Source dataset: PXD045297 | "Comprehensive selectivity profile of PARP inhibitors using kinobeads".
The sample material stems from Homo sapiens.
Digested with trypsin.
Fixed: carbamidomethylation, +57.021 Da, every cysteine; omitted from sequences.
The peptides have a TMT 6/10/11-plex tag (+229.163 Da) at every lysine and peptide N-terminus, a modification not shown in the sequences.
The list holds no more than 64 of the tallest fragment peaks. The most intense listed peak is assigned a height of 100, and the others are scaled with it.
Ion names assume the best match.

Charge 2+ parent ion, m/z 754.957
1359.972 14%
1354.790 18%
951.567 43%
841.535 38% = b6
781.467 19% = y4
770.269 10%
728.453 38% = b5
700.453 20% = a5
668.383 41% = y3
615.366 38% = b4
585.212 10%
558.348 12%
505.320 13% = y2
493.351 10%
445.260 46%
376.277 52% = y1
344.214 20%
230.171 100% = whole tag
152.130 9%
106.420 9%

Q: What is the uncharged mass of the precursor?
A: 1507.899 Da, the result of (m/z minus 1.00728) times 2.

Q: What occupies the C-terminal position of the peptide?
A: Lysine, symbol K.

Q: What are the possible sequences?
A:
1) TGNLLLYEK, 98%

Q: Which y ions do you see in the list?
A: y1, y2, y3 and y4.

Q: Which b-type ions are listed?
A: b4, b5 and b6.

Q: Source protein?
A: Protocadherin beta-5 (PCDHB5, Q9Y5E4), residues 81 to 89.